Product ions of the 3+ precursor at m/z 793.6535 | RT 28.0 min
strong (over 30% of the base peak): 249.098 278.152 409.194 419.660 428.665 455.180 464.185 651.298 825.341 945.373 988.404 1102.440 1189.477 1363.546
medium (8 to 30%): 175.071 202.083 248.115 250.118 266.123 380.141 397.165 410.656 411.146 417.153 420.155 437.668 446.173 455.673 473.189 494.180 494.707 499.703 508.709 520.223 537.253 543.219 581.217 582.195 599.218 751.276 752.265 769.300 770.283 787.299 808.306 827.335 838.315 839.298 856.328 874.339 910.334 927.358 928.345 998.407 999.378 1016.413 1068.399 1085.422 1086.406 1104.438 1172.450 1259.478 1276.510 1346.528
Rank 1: QHMDSSTSAASSSNYC[Propionamide]NQMMK, very strong
Chemical formula: C92H147N29O37S4; Bonds covered: 16 of 20; Organism: Bos taurus
Peak labels: 278.152 = y2; 409.194 = y3; 537.253 = y4; 651.298 = y5; 825.341 = y6; 988.404 = y7; 494.707 = y7++; 1102.440 = y8; 1189.477 = y9; 1276.510 = y10; 1363.546 = y11; 266.123 = b2; 397.165 = b3; 599.218 = b5; 787.299 = b7; 874.339 = b8; 437.668 = b8++; 945.373 = b9; 473.189 = b9++; 1016.413 = b10; 508.709 = b10++; 520.223 = y4-NH3; 808.306 = y6-NH3; 1346.528 = y11-NH3; 248.115 = b2-H2O; 249.098 = b2-NH3; 380.141 = b3-NH3; 494.180 = b4-H2O; 581.217 = b5-H2O; 582.195 = b5-NH3; 769.300 = b7-H2O; 770.283 = b7-NH3; 856.328 = b8-H2O; 428.665 = b8-H2O++; 927.358 = b9-H2O; 928.345 = b9-NH3; 464.185 = b9-H2O++; 998.407 = b10-H2O; 999.378 = b10-NH3; 499.703 = b10-H2O++; 1085.422 = b11-H2O; 1086.406 = b11-NH3; 543.219 = b11-H2O++; 1172.450 = b12-H2O; 1259.478 = b13-H2O; 175.071 = internal-SS; 202.083 = internal-SN; 417.153 = internal-C[Propionamide]NQ

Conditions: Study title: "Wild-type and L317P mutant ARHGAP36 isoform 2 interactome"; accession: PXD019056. The sample is from Mus musculus. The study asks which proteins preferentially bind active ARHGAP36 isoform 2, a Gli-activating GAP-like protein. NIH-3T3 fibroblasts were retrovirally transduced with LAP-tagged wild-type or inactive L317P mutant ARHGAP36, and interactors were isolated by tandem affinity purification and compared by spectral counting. NIH-3T3 cells expressing LAP-tagged ARHGAP36 (24 h post-transduction) lysed; anti-GFP capture, PreScission elution, S-protein agarose purification; on-bead DTT/acrylamide reduction-alkylation and Trypsin/LysC digestion; nanoLC-MS/MS (Q Exactive HF-X or Orbitrap Fusion), Byonic search, spectral counting. Conditions of this sample: strain: NIH-3T3; material: fibroblast cells; treatment: retroviral transduction of ARHGAP36-LAP; time: 24 hours after transduction; medium: DMEM with 10% calf serum; extract: LAP tandem affinity purification (anti-GFP and S-protein beads), on-bead digest. The digesting enzyme was trypsin.